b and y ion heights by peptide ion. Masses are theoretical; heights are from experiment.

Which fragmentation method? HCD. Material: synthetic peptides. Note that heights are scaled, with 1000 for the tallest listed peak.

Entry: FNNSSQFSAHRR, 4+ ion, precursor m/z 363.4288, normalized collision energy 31
175.119:590 y1
234.643:60 y3++
262.119:330 b2
270.162:130 y4++
313.678:540 y5++
376.162:100 b3
387.212:1000 y6++
435.213:50 y11+++
451.241:420 y7++
463.194:80 b4
538.273:30 y9++
550.226:20 b5
626.348:30 y5

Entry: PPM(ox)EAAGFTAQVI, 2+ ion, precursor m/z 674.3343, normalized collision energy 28
132.102:125 y1
231.170:554 y2
359.229:107 y3
471.191:89 b4
542.228:161 b5
613.265:250 b6
670.286:179 b7
817.355:643 b8
918.403:732 b9
989.440:482 b10
1006.520:36 y10
1117.498:1000 b11

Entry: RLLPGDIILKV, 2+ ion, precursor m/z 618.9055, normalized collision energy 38
246.181:240 y2
326.692:10 b6++
359.265:40 y3
383.277:60 b3
537.351:10 b5
652.378:1000 b6
765.462:580 b7
878.546:450 b8
991.630:220 b9

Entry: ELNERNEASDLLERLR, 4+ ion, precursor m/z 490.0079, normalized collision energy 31
175.119:50 y1
222.656:40 y3++
243.134:30 b2
288.203:20 y2
334.529:10 y8+++
343.719:30 y5++
400.261:390 y6++
444.304:10 y3
457.775:140 y7++
491.271:210 y12+++
501.291:710 y8++
534.285:240 y13+++
536.809:460 y9++
572.299:1000 y14+++
601.330:80 y10++
609.994:120 y15+++
658.352:50 y11++

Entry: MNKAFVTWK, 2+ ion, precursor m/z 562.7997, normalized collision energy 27
147.113:260 y1
246.091:370 b2
333.192:270 y2
374.186:130 b3
434.240:330 y3
440.258:460 y7++
445.223:240 b4
497.279:650 y8++
533.308:180 y4
592.291:80 b5
680.377:510 y5
691.360:120 b6
751.414:1000 y6
792.407:100 b7
879.509:520 y7
978.487:70 b8
993.552:220 y8

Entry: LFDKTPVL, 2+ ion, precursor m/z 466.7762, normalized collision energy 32
132.102:640 y1
231.170:100 y2
261.160:300 b2
328.223:1000 y3
351.695:200 b6++
376.187:90 b3
429.271:320 y4
504.282:210 b4
557.366:80 y5
605.329:430 b5
672.393:440 y6
702.382:170 b6
801.451:220 b7
819.461:230 y7

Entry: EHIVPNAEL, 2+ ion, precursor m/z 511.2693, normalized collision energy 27
132.102:370 y1
261.145:80 y2
267.109:170 b2
288.661:20 b5++
332.182:30 y3
345.682:120 b6++
380.193:490 b3
381.201:320 b7++
445.722:30 b8++
446.225:20 y4
479.261:1000 b4
543.277:160 y5
576.314:60 b5
690.357:570 b6
761.394:720 b7
890.437:380 b8

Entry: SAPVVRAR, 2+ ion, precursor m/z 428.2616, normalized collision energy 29
159.076:80 b2
175.119:130 y1
246.156:20 y2
256.129:30 b3
349.227:1000 y6++
384.746:110 y7++
402.257:20 y3
501.326:30 y4
600.394:40 y5
610.367:30 b6
681.404:70 b7
697.447:140 y6

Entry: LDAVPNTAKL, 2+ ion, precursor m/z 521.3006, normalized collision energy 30
132.102:50 y1
229.118:430 b2
260.197:60 y2
300.155:690 b3
322.192:70 y6++
331.234:20 y3
399.224:60 b4
432.282:30 y4
546.325:30 y5
643.377:1000 y6
742.446:80 y7
813.483:200 y8
928.510:130 y9

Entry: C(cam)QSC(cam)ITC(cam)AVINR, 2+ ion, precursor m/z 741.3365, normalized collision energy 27
175.119:70 y1
289.096:510 b2
289.162:210 y2
376.129:210 b3
402.246:290 y3
501.314:120 y4
536.159:90 b4
572.352:140 y5
649.243:50 b5
661.321:30 y11++
750.291:40 b6
833.430:810 y7
946.514:270 y8
981.359:20 b8
1080.427:50 b9
1106.545:340 y9
1193.577:1000 y10

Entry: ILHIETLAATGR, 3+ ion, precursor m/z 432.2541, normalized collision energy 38
167.098:10 y3++
175.119:330 y1
202.616:10 y4++
227.175:20 b2
232.140:220 y2
303.684:20 b5++
333.188:590 y3
345.201:10 y7++
364.234:1000 b3
404.225:840 y4
475.262:790 y5
477.318:120 b4
588.346:50 y6
606.361:100 b5
689.394:140 y7
707.409:90 b6
818.437:10 y8

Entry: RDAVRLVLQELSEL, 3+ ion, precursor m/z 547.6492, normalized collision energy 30
132.102:260 y1
261.145:30 y2
272.135:20 b2
348.177:30 y3
405.751:40 b7++
461.261:30 y4
462.293:80 b8++
526.322:180 b9++
590.844:730 b10++
647.385:510 b11++
690.902:540 b12++
755.423:1000 b13++

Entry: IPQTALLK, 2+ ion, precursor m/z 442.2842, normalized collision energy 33
147.113:130 y1
211.144:30 b2
260.197:50 y2
373.281:30 y3
385.742:1000 y7++
444.318:30 y4
511.287:130 b5
545.366:180 y5
624.372:60 b6
673.424:180 y6
770.477:310 y7